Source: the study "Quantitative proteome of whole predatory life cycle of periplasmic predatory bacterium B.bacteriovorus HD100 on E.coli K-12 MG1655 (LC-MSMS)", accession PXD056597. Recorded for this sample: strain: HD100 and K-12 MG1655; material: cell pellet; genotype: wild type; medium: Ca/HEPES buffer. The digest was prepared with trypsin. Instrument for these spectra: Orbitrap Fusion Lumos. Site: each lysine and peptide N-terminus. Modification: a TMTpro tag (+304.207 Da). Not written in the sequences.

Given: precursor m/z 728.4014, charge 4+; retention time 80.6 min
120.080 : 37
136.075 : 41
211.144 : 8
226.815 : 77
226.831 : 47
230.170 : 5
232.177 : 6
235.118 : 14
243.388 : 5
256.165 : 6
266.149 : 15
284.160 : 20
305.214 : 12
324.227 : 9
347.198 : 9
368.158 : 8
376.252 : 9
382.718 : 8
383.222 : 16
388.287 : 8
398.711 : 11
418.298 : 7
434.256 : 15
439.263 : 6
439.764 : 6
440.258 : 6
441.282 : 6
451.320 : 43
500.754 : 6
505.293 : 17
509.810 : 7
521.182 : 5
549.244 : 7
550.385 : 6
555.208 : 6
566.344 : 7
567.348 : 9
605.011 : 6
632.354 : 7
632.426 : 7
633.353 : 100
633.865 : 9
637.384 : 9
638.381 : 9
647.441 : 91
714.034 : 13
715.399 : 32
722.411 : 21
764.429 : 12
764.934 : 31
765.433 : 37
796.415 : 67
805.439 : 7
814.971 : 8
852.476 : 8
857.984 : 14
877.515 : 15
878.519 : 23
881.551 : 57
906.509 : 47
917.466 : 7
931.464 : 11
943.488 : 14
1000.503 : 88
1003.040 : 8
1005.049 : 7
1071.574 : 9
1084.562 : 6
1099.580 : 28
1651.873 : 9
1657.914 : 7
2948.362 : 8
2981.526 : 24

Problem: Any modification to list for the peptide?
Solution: No modification to report.

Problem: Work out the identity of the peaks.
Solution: [(451.32, "y1"), (550.39, "y2"), (647.44, "y3"), (324.23, "y3^2"), (881.55, "y5"), (441.28, "y5^2"), (509.81, "y6^2"), (633.87, "y8^2"), (715.40, "y9^2"), (764.93, "y10^2"), (857.98, "y12^2"), (906.51, "y13^2"), (434.26, "b1"), (505.29, "b2"), (633.35, "b3"), (796.42, "b4"), (943.49, "b5"), (1000.50, "b6"), (1099.58, "b7"), (1071.57, "a7"), (235.12, "internal HP"), (266.15, "internal VPS-H2O"), (284.16, "internal VPS"), (368.16, "internal YFG"), (549.24, "internal YTFH"), (120.08, "imm. F"), (136.08, "imm. Y"), (305.21, "cleaved tag"), (765.43, "y10^2 M+1")]

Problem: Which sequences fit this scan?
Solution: EAQYFGVPSVVYTFHPHPVK
Confidence in the match: 99%

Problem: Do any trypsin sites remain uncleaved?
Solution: No missed cleavages.

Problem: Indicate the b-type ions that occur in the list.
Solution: b1, b2, b3, b4, b5, b6 and b7.